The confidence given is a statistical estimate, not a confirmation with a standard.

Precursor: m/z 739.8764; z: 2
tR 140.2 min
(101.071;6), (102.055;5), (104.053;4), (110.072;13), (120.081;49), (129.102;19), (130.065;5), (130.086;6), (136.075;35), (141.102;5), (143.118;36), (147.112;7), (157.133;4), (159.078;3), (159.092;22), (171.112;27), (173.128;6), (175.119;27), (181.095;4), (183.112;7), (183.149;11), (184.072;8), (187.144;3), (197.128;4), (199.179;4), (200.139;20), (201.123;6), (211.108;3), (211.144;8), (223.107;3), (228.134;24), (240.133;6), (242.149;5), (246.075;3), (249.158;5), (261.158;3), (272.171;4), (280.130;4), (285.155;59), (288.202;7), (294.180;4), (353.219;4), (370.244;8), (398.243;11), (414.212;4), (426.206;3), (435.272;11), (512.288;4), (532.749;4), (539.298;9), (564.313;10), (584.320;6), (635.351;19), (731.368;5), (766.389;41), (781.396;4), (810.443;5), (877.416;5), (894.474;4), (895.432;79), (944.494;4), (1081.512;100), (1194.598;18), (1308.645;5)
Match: GLNLWEMAEFLR (prob. 99%)
Formula: C68H103N17O18S
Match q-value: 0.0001
Organism: Mus musculus
Stretches of unproven order: G1-L2
Labelled peaks: 102.06 = immonium E, 104.05 = immonium M, 120.08 = immonium F, 143.12 = a2, 159.09 = immonium W, 171.11 = b2, 175.12 = y1, 200.14 = int. LN-CO, 228.13 = int. LN, 261.16 = int. FL, 285.16 = b3, 288.20 = y2, 370.24 = a4, 398.24 = b4, 414.21 = int. NLW, 435.27 = y3, 532.75 = y8-NH3^2+, 564.31 = y4, 584.32 = b5, 635.35 = y5, 731.37 = precursor-NH3^2+, 766.39 = y6, 877.42 = y7-H2O, 895.43 = y7, 1081.51 = y8, 1194.60 = y9, 1308.65 = y10

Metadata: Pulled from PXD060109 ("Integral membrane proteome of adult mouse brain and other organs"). Species: Mus musculus. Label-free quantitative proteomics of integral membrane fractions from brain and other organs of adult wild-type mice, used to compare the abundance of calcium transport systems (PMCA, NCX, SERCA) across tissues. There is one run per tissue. Sample details: genotype: wild type; material: intestine; extract: integral membrane fraction (carbonate-extracted); time: adult. The digestion used trypsin.